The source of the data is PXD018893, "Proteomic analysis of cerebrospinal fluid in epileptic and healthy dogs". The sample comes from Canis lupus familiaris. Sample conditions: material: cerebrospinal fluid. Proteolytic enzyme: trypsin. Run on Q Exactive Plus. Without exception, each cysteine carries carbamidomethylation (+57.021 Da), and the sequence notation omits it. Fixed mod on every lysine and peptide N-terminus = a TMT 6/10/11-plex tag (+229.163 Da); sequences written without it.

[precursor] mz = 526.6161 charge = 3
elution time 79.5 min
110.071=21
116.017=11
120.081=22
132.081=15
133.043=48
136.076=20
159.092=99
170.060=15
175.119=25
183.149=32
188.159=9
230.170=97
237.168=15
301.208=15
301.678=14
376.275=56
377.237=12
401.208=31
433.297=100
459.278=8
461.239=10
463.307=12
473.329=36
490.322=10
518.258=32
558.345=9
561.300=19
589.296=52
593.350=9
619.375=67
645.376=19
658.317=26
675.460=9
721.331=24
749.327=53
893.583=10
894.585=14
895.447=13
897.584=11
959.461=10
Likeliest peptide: ACGACPLWGK [99%]
Chemical formula: C64[13C]8H114N16[15N]2O17S2; Theoretical neutral mass: 1576.8260 Da; Precursor mass error: +0.3 ppm; Backbone bonds with an ion: 8 of 9; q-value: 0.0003; Residues whose order the peaks leave open: P6-L7
Peak annotations:
110.071=21 ?
116.017=11 ?
120.081=22 ?
132.081=15 ?
133.043=48 immonium C(cam)
136.076=20 ?
159.092=99 immonium W
170.060=15 ?
175.119=25 ?
183.149=32 ?
188.159=9 ?
230.170=97 whole tag
237.168=15 ?
301.208=15 b_1
301.678=14 y_3-NH3²⁺
376.275=56 y_1
377.237=12 ?
401.208=31 ?
433.297=100 y_2
459.278=8 ?
461.239=10 b_2
463.307=12 ?
473.329=36 ?
490.322=10 ?
518.258=32 b_3
558.345=9 ?
561.300=19 a_4
589.296=52 b_4
593.350=9 ?
619.375=67 y_3
645.376=19 ?
658.317=26 ?
675.460=9 ?
721.331=24 a_5
749.327=53 b_5
893.583=10 ?
894.585=14 ?
895.447=13 ?
897.584=11 ?
959.461=10 b_7